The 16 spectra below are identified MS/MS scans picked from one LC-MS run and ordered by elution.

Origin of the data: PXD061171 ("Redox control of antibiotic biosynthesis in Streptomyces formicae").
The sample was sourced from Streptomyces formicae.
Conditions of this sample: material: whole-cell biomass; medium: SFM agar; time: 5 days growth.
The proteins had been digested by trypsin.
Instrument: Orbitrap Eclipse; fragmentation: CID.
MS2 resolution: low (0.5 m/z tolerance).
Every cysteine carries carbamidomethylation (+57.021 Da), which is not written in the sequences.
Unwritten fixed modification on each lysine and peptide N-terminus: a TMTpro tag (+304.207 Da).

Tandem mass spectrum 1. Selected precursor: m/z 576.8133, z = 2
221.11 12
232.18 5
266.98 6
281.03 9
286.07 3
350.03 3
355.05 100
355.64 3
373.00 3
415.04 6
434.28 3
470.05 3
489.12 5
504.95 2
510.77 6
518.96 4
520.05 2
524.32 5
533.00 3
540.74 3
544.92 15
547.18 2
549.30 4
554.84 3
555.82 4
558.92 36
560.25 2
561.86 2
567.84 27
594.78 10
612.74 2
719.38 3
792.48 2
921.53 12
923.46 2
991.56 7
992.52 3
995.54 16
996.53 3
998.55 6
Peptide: ESVTAEGR
Confidence: 90%
Chemical formula: C41[13C]7H82N12[15N]2O18
Calculated mass: 1151.6107 Da
Error: +1.2 ppm
Protein: Long-chain-fatty-acid--CoA ligase (KY5_6717, A0A291QJX0)
Location: 310-317
Annotation: 232.18 y2, 434.28 b1, 567.84 prec-H2O^2+, 719.38 y7, 792.48 b5, 921.53 b6

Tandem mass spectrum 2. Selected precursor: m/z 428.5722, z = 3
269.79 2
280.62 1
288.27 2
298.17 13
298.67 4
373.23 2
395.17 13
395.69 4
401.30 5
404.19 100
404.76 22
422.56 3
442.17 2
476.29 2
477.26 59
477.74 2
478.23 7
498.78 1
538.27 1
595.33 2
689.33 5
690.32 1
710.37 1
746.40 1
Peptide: GDPDGHLLR
Confidence: 99%
Chemical formula: C49[13C]7H91N15[15N]2O17
Calculated mass: 1282.6954 Da
Error: -0.5 ppm
Protein: Glutamine synthetase family protein (KY5_2596, A0A291Q867)
Location: 187-195
Annotation: 298.17 y5^2+, 395.17 y7-H2O^2+, 401.30 y3, 404.19 y7^2+, 422.56 prec-H2O^3+, 477.26 b2, 595.33 y5, 689.33 b4, 690.32 b4 M+1, 710.37 y6, 746.40 b5

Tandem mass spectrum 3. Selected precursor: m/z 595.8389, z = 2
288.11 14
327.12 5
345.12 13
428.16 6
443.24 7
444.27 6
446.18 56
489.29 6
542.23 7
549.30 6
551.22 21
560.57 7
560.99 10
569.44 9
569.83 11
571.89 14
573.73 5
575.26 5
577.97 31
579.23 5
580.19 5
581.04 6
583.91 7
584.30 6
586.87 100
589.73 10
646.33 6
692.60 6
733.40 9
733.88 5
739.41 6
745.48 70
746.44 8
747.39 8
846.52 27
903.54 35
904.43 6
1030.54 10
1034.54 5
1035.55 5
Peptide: AAGAAVTGPTA
Confidence: 99%
Chemical formula: C45[13C]7H88N12[15N]2O17
Calculated mass: 1189.6627 Da
Error: +0.4 ppm
Protein: NADP-dependent malic enzyme (KY5_3108c, A0A291Q9D1)
Location: 466-476
Annotation: 288.11 y3, 327.12 y4-H2O, 345.12 y4, 428.16 y5-H2O, 446.18 y5, 575.26 b4, 586.87 prec-H2O^2+, 646.33 b5, 745.48 b6, 746.44 b6 M+1, 846.52 b7, 903.54 b8, 904.43 b8 M+1

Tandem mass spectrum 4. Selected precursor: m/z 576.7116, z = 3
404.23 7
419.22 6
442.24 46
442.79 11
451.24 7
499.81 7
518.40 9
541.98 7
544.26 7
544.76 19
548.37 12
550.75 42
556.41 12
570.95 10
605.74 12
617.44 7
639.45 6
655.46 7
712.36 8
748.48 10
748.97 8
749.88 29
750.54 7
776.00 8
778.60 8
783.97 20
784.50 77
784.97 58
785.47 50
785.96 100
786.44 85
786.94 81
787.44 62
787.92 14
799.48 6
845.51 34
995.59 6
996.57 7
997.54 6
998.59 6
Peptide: NVVIDKK
Confidence: 90%
Chemical formula: C60[13C]21H141N13[15N]6O20
Calculated mass: 1727.1127 Da
Error: +0.2 ppm
Annotation: 419.22 b1, 442.24 y2^2+, 451.24 y1, 499.81 y3^2+, 518.40 b2, 556.41 y4^2+, 570.95 prec-H2O^3+, 605.74 y5^2+, 617.44 b3, 639.45 b6^2+, 655.46 y6^2+, 845.51 b5, 998.59 y3

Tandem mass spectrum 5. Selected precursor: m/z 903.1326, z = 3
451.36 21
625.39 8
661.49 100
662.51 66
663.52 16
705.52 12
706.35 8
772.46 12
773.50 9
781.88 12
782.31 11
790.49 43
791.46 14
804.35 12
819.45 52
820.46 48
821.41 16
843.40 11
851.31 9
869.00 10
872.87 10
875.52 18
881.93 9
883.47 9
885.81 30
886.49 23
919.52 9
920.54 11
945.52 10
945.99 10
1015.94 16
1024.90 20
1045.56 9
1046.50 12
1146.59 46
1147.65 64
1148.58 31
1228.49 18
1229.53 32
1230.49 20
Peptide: SEALNPETPEAESEEEPIK
Confidence: 90%
Chemical formula: C104[13C]14H189N23[15N]4O44
Calculated mass: 2706.3733 Da
Error: +1.0 ppm
Protein: Xaa-Pro aminopeptidase (KY5_3975, A0A291QC02)
Location: 2-20
Annotation: 451.36 y1, 661.49 y3, 705.52 b4, 772.46 y4-H2O or y11-H2O^2+, 781.88 y11^2+, 790.49 y4, 791.46 y4 M+1, 819.45 b5, 919.52 y5, 1045.56 b7, 1146.59 b8

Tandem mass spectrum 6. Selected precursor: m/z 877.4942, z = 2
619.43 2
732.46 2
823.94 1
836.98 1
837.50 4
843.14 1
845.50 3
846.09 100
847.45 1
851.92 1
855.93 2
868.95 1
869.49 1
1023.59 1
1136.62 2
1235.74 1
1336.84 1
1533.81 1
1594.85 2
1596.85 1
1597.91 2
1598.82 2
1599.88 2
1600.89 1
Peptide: NTVIIM[Oxidation]TTNLGTR
Confidence: 90%
Chemical formula: C68[13C]7H133N19[15N]2O24S
Calculated mass: 1752.9729 Da
Error: +0.6 ppm
Annotation: 845.50 b5

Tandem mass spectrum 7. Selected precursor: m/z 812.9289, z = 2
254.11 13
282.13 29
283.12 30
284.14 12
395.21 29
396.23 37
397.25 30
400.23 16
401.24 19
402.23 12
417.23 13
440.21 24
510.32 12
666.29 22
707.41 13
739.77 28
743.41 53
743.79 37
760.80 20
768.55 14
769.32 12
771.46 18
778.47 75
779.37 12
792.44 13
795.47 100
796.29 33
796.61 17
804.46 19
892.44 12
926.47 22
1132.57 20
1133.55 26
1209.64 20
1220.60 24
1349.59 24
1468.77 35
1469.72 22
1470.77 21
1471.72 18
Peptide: TTAEAFPADELR
Confidence: 90%
Chemical formula: C65[13C]7H114N16[15N]2O24
Calculated mass: 1623.8429 Da
Error: +0.2 ppm
Protein: Exodeoxyribonuclease III (KY5_6655, A0A291QJP9)
Location: 37-48
Annotation: 400.23 y3-NH3, 417.23 y3, 707.41 b4, 778.47 b5, 779.37 b5 M+1

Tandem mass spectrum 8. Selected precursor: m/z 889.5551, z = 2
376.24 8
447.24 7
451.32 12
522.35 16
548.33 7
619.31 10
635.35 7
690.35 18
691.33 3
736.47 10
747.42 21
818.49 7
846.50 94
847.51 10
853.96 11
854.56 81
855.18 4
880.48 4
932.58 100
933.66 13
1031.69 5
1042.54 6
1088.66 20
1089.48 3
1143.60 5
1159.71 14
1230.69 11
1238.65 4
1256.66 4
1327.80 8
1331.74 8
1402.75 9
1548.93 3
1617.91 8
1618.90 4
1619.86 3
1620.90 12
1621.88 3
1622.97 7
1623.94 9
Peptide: AATAAGVPVTIAK
Confidence: 99%
Chemical formula: C68[13C]14H142N16[15N]4O22
Calculated mass: 1777.0959 Da
Error: -0.1 ppm
Protein: Phosphocarrier protein HPr (KY5_5977c, A0A291QHS7)
Location: 25-37
Annotation: 376.24 b1, 447.24 b2, 451.32 y1, 522.35 y2, 548.33 b3, 619.31 b4, 635.35 y3, 690.35 b5, 691.33 b5 M+1, 736.47 y4, 747.42 b6, 846.50 b7, 847.51 b7 M+1, 880.48 prec-H2O^2+, 932.58 y6, 933.66 y6 M+1, 1031.69 y7, 1042.54 b9, 1088.66 y8, 1089.48 y8 M+1, 1143.60 b10, 1159.71 y9, 1230.69 y10, 1238.65 b11-H2O, 1256.66 b11, 1327.80 b12, 1331.74 y11, 1402.75 y12

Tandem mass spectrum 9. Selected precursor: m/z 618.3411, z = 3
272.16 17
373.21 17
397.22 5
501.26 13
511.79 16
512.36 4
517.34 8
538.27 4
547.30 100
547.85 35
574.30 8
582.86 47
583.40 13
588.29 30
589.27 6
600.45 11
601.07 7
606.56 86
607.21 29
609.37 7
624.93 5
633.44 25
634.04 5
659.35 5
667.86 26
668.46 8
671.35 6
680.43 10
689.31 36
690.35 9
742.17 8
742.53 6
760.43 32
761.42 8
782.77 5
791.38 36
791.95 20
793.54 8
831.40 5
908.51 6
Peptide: LVYLDNAATSQTPR
Confidence: 99%
Chemical formula: C75[13C]7H134N20[15N]2O26
Calculated mass: 1852.0015 Da
Error: -0.0 ppm
Protein: cysteine desulfurase (KY5_1842c, A0A291Q4Z5)
Location: 30-43
Annotation: 272.16 y2, 373.21 y3, 501.26 y4, 511.79 b6^2+, 517.34 b2, 538.27 b7-H2O^2+, 547.30 b7^2+, 574.30 b8-H2O^2+ or b8-NH3^2+, 582.86 b8^2+, 588.29 y5, 589.27 y5 M+1, 633.44 b9^2+, 667.86 b10-H2O^2+, 671.35 y6-H2O, 680.43 b3, 689.31 y6, 690.35 y6 M+1, 760.43 y7, 761.42 y7 M+1, 791.38 b12^2+, 793.54 b4, 831.40 y8, 908.51 b5

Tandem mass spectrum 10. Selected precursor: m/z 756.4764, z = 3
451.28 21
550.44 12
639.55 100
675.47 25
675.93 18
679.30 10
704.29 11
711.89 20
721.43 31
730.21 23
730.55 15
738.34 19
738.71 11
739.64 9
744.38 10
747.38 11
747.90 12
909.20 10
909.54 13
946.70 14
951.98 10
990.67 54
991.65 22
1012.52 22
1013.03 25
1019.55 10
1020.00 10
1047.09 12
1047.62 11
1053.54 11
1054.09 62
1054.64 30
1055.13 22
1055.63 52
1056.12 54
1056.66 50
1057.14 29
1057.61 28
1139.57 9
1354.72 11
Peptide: ALENIKPTLEVK
Confidence: 99%
Chemical formula: C85[13C]21H182N18[15N]6O28
Calculated mass: 2266.4082 Da
Error: -0.4 ppm
Protein: Small ribosomal subunit protein uS7 (rpsG, A0A291QDM7)
Location: 65-76
Annotation: 451.28 y1, 550.44 y2, 639.55 b6^2+, 679.30 y3 or b7-H2O^2+, 711.89 y7^2+, 738.34 b8^2+, 909.54 b11^2+, 946.70 y11^2+, 990.67 y6, 991.65 y6 M+1

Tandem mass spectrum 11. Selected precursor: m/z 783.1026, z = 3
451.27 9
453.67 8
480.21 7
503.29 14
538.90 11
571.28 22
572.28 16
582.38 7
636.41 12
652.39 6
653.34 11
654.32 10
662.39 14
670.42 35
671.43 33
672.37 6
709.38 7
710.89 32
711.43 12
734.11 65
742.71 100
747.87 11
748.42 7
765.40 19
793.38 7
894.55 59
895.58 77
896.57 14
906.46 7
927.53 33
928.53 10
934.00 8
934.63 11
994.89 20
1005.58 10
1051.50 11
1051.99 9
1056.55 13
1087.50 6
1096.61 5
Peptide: FGNAVLVASQEPLDTAALAR
Confidence: 90%
Chemical formula: C98[13C]7H172N26[15N]2O32
Calculated mass: 2346.2868 Da
Error: -0.4 ppm
Protein: Spermidine synthase (KY5_1026c, A0A291Q3J9)
Location: 226-245
Annotation: 582.38 b9^2+, 636.41 y12^2+, 710.89 b11^2+, 765.40 a5, 793.38 b5, 906.46 b6, 927.53 y9, 928.53 y9 M+1, 994.89 b17^2+, 1005.58 b7, 1051.50 b18^2+, 1056.55 y10

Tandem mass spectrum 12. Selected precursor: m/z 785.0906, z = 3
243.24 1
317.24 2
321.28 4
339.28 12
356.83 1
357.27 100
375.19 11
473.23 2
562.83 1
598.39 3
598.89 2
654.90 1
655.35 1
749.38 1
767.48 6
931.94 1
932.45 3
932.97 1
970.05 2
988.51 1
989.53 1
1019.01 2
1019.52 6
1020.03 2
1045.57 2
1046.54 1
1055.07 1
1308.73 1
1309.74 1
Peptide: YEVDSLIAIGGEDTLGVAAR
Confidence: 90%
Chemical formula: C97[13C]7H170N24[15N]2O35
Calculated mass: 2352.2497 Da
Error: +0.1 ppm
Protein: Pyrophosphate--fructose 6-phosphate 1-phosphotransferase (pfp, A0A291Q5P3)
Location: 92-111
Annotation: 317.24 y3, 598.39 b8^2+, 767.48 b12-H2O^2+, 988.51 y10, 1019.52 b17^2+, 1045.57 y11, 1046.54 y11 M+1, 1308.73 b9, 1309.74 b9 M+1

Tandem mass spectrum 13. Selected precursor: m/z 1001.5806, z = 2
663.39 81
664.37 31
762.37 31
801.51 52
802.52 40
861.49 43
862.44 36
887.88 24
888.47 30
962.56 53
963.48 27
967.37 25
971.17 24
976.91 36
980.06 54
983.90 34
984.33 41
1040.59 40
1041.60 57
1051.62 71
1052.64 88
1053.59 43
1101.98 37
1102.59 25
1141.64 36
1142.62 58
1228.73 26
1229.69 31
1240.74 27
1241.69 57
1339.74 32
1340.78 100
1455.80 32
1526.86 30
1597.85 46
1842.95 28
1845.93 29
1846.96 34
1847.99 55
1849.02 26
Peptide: TAADVVTPELIAQLTR
Confidence: 90%
Chemical formula: C82[13C]7H153N21[15N]2O28
Calculated mass: 2001.1431 Da
Error: +1.8 ppm
Protein: succinate-semialdehyde dehydrogenase (NADP(+)) (KY5_4868, A0A291QED9)
Location: 25-40
Annotation: 663.39 b4, 664.37 b4 M+1, 762.37 b5, 861.49 b6, 962.56 b7, 963.48 b7 M+1, 1040.59 y9, 1041.60 b8-H2O, 1141.64 y10, 1240.74 y11, 1339.74 y12

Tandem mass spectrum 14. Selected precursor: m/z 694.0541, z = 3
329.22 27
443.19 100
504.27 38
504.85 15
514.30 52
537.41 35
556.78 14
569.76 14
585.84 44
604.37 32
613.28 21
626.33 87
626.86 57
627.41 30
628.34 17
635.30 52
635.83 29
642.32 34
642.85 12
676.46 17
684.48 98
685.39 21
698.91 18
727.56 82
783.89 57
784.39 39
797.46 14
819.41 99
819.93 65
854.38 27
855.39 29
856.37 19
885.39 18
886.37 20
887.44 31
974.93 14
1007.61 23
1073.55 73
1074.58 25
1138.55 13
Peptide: GEIPADWPLIGLANPGR
Confidence: 99%
Chemical formula: C89[13C]7H151N23[15N]2O26
Calculated mass: 2079.1438 Da
Error: -1.6 ppm
Protein: Putative cytochrome P450 hydroxylase (KY5_3596, A0A291QAY8)
Location: 68-84
Annotation: 329.22 y3, 443.19 y4, 504.27 y10^2+, 514.30 y5, 585.84 b8^2+, 604.37 b3, 627.41 y6, 642.32 b9^2+, 684.48 y7, 685.39 y7 M+1, 698.91 b10^2+, 727.56 b11^2+, 783.89 b12^2+, 797.46 y8, 819.41 b13^2+, 887.44 b6, 1007.61 y10, 1073.55 b7, 1074.58 b7 M+1

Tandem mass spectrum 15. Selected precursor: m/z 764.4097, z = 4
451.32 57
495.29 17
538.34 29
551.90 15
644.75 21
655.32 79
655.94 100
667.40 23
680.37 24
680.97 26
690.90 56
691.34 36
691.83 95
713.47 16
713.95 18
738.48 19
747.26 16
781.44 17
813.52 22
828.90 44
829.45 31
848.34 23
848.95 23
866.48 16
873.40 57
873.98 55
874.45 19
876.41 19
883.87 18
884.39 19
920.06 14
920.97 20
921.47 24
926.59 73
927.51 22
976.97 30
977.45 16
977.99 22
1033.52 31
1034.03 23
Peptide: SVAAAGDIIDAADSLAPTHPELAEFLR
Confidence: 90%
Chemical formula: C129[13C]7H217N33[15N]2O44
Calculated mass: 3053.5994 Da
Error: +3.4 ppm
Protein: Putative DNA-binding protein (KY5_4075c, A0A291QCA2)
Location: 137-163
Annotation: 655.32 y11^2+, 690.90 y12^2+, 781.44 b14^2+, 828.90 b15-H2O^2+, 873.40 b16^2+, 876.41 b7, 884.39 y16^2+, 976.97 y18^2+, 1033.52 y19^2+

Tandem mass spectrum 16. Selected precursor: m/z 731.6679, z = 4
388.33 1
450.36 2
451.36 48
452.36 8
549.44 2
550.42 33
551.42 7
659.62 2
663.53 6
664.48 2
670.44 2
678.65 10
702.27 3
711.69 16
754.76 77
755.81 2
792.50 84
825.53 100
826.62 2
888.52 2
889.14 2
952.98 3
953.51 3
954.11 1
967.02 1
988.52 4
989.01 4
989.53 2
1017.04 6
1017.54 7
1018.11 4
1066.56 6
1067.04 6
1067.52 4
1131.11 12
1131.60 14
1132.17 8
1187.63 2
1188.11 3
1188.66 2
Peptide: HDIPEGVIGLVHGFEAGVELVK
Confidence: 90%
Chemical formula: C122[13C]14H217N29[15N]4O37
Calculated mass: 2922.6464 Da
Error: -1.3 ppm
Protein: 2,5-dioxovalerate dehydrogenase (KY5_1790c, A0A291Q5J3)
Location: 168-189
Annotation: 451.36 y1, 452.36 y1 M+1, 550.42 y2, 551.42 y2 M+1, 663.53 y3, 664.48 y3 M+1, 670.44 b3, 678.65 b17^3+, 711.69 b18^3+, 754.76 b19^3+, 792.50 y4, 825.53 b21^3+, 952.98 b15^2+, 953.51 b6, 988.52 b16^2+, 1017.54 b17^2+, 1066.56 b18^2+, 1131.11 b19^2+, 1187.63 b20^2+